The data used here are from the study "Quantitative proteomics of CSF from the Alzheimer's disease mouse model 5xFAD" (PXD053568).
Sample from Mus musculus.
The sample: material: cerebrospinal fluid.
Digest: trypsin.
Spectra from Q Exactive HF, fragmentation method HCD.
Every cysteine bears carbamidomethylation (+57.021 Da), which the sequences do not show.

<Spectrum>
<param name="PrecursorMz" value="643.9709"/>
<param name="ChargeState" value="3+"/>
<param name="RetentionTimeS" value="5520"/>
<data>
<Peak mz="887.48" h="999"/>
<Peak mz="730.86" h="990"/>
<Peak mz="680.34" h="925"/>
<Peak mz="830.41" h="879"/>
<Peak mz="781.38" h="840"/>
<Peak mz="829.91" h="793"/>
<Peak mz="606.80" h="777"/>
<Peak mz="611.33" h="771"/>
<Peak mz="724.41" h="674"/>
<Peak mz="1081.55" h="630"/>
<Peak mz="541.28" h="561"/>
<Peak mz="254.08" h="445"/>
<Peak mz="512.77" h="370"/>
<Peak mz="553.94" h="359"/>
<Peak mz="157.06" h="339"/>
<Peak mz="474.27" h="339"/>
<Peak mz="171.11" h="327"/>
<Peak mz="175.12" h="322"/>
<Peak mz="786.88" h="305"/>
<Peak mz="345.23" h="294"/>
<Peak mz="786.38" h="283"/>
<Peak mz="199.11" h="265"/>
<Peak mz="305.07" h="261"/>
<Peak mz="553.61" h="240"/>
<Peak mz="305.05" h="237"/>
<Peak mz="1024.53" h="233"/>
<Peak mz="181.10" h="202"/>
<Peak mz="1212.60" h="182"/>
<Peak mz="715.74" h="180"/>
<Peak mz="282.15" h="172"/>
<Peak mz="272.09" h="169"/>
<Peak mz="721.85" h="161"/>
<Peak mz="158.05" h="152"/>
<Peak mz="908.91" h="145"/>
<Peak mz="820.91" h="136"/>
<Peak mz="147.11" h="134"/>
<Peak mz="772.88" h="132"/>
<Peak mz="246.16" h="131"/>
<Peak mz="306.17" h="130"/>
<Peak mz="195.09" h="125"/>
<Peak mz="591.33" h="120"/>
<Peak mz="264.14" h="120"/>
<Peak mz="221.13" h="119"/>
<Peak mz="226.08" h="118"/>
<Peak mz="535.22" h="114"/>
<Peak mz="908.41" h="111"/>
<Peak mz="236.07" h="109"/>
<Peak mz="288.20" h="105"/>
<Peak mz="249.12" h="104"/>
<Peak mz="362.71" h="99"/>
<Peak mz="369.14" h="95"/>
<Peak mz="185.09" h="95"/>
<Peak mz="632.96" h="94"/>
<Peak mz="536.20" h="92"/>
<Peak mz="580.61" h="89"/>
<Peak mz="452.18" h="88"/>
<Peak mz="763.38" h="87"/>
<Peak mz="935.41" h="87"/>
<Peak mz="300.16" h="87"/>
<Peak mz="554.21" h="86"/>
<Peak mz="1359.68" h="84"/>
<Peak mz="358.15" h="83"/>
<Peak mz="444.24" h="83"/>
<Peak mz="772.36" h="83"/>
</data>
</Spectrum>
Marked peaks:
  887.48 y7
  730.86 y12++
  680.34 y11++
  830.41 y14++ isotope
  781.38 y13++
  829.91 y14++
  606.80 y10++
  611.33 y5
  724.41 y6
  1081.55 y9
  541.28 y9++
  254.08 b2-H2O
  512.77 y8++
  553.94 y14+++ isotope
  474.27 y4
  171.11 VA internal
  175.12 y1
  345.23 y3
  199.11 PT internal
  553.61 y14+++
  1024.53 y8
  181.10 PT-H2O internal
  1212.60 y10
  282.15 PTT-H2O internal
  272.09 b2
  721.85 y12-H2O++
  158.05 b1
  820.91 y14-H2O++
  246.16 y2
  306.17 y5++
  195.09 GH internal
  221.13 TF-CO internal
  249.12 TF internal
  362.71 y6++
  369.14 b3
  452.18 b4-H2O
  300.16 PTT internal
  554.21 b5-NH3
  1359.68 y11
  358.15 GHY internal
  444.24 y7++
Proposed sequence: [+27.9949]-ENPTTFMGHYLHEVAR
Assignment confidence: probable
Molecular formula: C85H124N24O26S
Precursor error: +3.6 ppm
Bonds covered: 15 of 15
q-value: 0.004